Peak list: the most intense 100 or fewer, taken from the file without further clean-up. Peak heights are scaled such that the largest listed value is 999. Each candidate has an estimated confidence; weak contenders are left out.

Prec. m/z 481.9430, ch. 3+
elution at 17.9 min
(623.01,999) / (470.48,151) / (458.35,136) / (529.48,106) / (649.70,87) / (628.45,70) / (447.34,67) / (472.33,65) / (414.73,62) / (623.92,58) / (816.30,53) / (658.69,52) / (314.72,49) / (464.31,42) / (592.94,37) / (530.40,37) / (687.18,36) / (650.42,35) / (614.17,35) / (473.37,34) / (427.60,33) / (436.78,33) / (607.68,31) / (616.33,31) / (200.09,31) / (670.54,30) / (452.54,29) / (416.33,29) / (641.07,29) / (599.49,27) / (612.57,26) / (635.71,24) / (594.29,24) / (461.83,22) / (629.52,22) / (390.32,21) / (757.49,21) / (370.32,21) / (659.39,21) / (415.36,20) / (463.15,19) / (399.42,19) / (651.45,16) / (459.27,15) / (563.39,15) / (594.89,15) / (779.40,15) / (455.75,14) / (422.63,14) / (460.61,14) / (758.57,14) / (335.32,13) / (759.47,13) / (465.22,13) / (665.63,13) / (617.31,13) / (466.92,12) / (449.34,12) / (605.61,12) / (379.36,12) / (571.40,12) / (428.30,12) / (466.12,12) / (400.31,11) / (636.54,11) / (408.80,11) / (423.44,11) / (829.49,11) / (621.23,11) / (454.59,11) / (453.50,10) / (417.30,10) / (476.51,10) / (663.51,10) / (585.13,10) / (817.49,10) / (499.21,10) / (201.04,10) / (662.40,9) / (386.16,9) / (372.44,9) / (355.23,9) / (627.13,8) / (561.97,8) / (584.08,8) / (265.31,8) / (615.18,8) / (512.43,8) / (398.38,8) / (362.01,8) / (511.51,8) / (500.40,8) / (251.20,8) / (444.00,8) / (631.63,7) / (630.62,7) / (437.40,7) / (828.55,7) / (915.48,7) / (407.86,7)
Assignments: 416.33 y3 +RLK; 529.48 y4 +I; 628.45 y5 +V; 757.49 y6 +E; 414.73 y7²⁺ +A; 594.29 y10²⁺ +ETE; 623.01 y11²⁺ +G; 200.09 b2 +AK; 616.33 b6; 816.30 b8 +AE; 592.94 b11²⁺ +VIR; 649.70 b12²⁺ +L; 470.48 y8-H2O²⁺; 458.35 b9²⁺ or y12³⁺; 417.30 y3 iso1; 530.40 y4 iso1; 617.31 b6 iso1; 629.52 y5 iso1; 817.49 b8 iso1
Top candidate: AKGETEAEVIRLK - very strong
Chemical formula: C62H110N18O21
Mass error: -1.5 ppm
Intensity explained: 57%
Bond coverage: 9 of 12
Taxon: Bacillus subtilis
Measured neutral mass: 1442.807 Da

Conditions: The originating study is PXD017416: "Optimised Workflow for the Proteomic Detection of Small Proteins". Sample source (organism): Bacillus subtilis subsp. subtilis str. 168. The peptides result from digestion with trypsin. For these spectra the fragmentation method was CID. Fragment m/z values are accurate only to about 0.5.